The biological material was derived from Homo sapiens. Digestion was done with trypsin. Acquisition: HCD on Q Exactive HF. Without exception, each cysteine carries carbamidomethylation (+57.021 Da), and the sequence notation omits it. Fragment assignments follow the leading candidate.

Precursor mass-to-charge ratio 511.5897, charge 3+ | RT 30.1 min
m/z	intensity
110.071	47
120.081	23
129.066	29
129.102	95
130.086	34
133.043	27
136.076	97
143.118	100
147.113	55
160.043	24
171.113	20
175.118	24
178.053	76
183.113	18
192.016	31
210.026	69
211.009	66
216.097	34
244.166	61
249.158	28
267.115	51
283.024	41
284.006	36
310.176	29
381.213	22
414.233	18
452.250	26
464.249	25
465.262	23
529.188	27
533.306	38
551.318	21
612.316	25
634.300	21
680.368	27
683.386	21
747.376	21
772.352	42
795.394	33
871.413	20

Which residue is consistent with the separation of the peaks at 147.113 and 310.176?
Observed difference: 163.063. Matching residue: tyrosine (Y). Residue mass: 163.063.

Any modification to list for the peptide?
No.

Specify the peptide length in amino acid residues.
Its length is 13 residues.

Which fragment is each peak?
147.11 is y1 +K, 310.18 is y2 +Y, 381.21 is y3 +A, 452.25 is y4 +A, 551.32 is y5 +V, 465.26 is y8++ +HQL, 216.10 is b2 +TN, 129.10 is y1-H2O, 130.09 is y1-NH3, 110.07 is immonium H, 136.08 is immonium Y

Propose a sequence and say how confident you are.
1. TNEQMHQLVAAYK 99%

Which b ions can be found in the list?
b2.

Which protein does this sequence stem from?
Annexin A6 (ANXA6, P08133), residues 123 to 135.

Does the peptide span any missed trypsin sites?
No missed sites.

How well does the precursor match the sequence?
The m/z should be 511.5890 in theory, so the error is +1.3 ppm.